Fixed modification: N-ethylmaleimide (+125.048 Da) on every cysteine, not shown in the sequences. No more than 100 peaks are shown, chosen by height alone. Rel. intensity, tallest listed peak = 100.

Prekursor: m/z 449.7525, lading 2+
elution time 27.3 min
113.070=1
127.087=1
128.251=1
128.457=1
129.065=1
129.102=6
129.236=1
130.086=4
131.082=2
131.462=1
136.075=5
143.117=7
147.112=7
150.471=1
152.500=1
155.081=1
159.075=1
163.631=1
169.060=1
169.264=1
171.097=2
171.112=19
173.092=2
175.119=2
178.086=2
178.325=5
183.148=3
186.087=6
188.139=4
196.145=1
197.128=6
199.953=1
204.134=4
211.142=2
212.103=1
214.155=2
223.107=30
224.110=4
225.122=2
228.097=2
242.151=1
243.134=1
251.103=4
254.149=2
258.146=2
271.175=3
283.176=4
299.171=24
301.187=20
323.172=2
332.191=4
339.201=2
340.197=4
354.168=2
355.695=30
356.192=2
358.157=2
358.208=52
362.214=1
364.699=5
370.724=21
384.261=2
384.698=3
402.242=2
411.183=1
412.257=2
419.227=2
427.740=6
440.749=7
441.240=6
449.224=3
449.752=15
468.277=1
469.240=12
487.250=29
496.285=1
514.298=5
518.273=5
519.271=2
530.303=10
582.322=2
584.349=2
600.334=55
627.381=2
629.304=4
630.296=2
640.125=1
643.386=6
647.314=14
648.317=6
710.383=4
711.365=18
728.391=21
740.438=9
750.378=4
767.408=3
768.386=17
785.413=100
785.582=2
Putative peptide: LGQLEGPGK (confident)
Elemental formula: C39H67N11O13; Calculated mass: 897.4920 Da; Error: -1.7 ppm; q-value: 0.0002
Explained peaks: 127.087 int GP-28; 129.102 y1-18; 130.086 y1-17; 143.117 a2; 147.112 y1; 155.081 int GP; 171.097 y4-17^2; 171.112 b2; 186.087 int GQ; 204.134 y2; 212.103 int GPG; 214.155 int QL-28; 225.122 int LE-18; 242.151 int QL; 243.134 int LE; 271.175 a3; 283.176 y3-18; 299.171 b3; 301.187 y3; 340.197 y4-18; 355.695 y7-18^2; 358.208 y4; 364.699 y7^2; 384.261 a4; 384.698 y8-17^2; 412.257 b4; 440.749 precursor-18^2; 441.240 precursor-17^2; 449.752 precursor^2; 469.240 y5-18; 487.250 y5; 582.322 y6-18; 600.334 y6; 710.383 y7-18; 711.365 y7-17; 728.391 y7; 767.408 y8-18; 768.386 y8-17; 785.413 y8

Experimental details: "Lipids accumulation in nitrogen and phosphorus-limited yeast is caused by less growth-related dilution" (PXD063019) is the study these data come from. The study covers Yarrowia lipolytica and Rhodotorula toruloides. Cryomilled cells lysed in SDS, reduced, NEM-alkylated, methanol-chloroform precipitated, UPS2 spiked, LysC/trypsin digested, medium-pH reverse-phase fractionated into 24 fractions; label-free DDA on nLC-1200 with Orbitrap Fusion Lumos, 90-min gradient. The sample: strain: IFO0880; material: cells; method: label-free data-dependent acquisition, Orbitrap Fusion Lumos. Protease used: trypsin. Ions fragmented via HCD.